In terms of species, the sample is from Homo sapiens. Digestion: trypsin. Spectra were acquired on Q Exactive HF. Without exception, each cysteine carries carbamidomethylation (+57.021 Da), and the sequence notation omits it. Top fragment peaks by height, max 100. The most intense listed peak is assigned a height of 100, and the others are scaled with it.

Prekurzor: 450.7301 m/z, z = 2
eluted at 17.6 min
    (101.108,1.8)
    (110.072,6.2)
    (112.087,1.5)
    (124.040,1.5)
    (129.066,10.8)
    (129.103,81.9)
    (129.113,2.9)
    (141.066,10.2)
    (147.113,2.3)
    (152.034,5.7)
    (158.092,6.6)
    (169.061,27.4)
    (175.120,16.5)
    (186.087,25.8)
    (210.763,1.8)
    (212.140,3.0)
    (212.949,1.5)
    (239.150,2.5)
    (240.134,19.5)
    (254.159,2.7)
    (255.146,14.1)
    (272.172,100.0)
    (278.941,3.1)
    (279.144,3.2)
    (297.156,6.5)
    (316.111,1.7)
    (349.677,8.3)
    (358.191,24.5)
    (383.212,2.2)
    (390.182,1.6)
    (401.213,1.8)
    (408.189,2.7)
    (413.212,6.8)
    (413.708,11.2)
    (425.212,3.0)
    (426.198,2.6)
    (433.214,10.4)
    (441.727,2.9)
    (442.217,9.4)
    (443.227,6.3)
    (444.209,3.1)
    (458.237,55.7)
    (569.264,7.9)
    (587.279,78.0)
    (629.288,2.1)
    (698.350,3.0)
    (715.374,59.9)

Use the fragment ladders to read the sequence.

Precursor m/z = 450.7301, charge = 2+, neutral mass = 899.446 Da.

We read the y series from the C-terminus, starting from water plus a proton (19.018):
y1 175.120: +156.102 = R
y2 272.172: +97.052 = P
y3 401.213: +129.041 = E
y4 458.237: +57.024 = G
y5 587.279: +129.042 = E
y6 715.374: +128.095 = K
The gap from the last y ion to the whole peptide (MH+) is 185.08, which corresponds to a gap that may be A + N, or G + Q (this step gives no order)

b series, read from the N-terminus, beginning at a proton (1.007):
b2 186.087: +185.080 = a gap that may be A + N, or G + Q (this step gives no order)
b4 443.227: +257.140 = a gap that may be E + K, or R + T (this step gives no order)
b ion 629.288: +186.061 = a gap that may be W, or A + D, or E + G (this step gives no order)
Delta (MH+ - H2O - last b): 253.15 = a gap that may be P + R (this step gives no order)

These singly charged ions give only part of the sequence: {185.080}KEGEPR.

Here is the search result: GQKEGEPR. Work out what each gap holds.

185.080 Da is GQ, whose residues add up to 185.080.
The whole peptide comes to 899.446 Da, against 899.446 measured.

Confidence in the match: 99%
Fragment annotation: 101.11 immonium K, 112.09 immonium R-NH3, 129.11 immonium R, 158.09 a2, 169.06 b2-NH3, 175.12 y1, 186.09 b2, 254.16 y2-H2O, 255.15 y2-NH3, 272.17 y2, 297.16 b3-NH3, 349.68 y6-NH3++, 358.19 y6++, 401.21 y3, 413.21 y7-H2O++, 413.71 y7-NH3++, 425.21 b4-H2O, 426.20 b4-NH3, 441.73 prec-H2O++, 442.22 prec-NH3++, 443.23 b4, 444.21 internal KEGE, 458.24 y4, 569.26 y5-H2O, 587.28 y5, 629.29 b6, 698.35 y6-NH3, 715.37 y6